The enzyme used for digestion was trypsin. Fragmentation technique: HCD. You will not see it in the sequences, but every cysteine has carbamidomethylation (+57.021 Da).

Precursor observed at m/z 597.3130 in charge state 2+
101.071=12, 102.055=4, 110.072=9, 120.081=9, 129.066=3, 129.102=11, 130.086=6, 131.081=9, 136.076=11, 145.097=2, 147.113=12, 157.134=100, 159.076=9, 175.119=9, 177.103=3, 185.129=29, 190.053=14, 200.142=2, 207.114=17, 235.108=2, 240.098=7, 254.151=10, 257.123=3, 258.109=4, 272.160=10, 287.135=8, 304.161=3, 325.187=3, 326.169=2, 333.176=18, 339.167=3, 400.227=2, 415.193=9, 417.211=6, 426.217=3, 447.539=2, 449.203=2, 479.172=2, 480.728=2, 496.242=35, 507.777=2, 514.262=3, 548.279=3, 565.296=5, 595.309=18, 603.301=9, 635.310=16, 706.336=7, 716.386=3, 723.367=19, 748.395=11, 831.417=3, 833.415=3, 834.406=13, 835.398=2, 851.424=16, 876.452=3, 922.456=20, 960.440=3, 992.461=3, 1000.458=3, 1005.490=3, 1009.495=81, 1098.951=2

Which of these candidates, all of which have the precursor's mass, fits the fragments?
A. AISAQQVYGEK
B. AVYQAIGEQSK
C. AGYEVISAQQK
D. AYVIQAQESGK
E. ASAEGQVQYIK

A - AISAQQVYGEK. b and y ions with a match: 11 for A, 1 for B, 2 for C, 2 for D and 2 for E.

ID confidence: high
Peak labels:
157.13 → a2
1009.50 → y9
496.24 → y4
185.13 → b2
922.46 → y8
723.37 → y6
333.18 → y3
595.31 → y5
851.42 → y7
834.41 → y7-17
147.11 → y1
101.07 → Imm-Q
136.08 → Imm-Y
129.10 → y1-18
254.15 → b3-18
272.16 → b3
131.08 → SA-28 internal
415.19 → SAQQ internal
159.08 → SA internal
287.14 → SAQ internal
706.34 → y6-17
130.09 → y1-17
417.21 → y7-18^2+
102.06 → Imm-E
992.46 → y9-17
257.12 → QQ internal
833.42 → y7-18
325.19 → b4-18
426.22 → y7^2+
449.20 → VYGE internal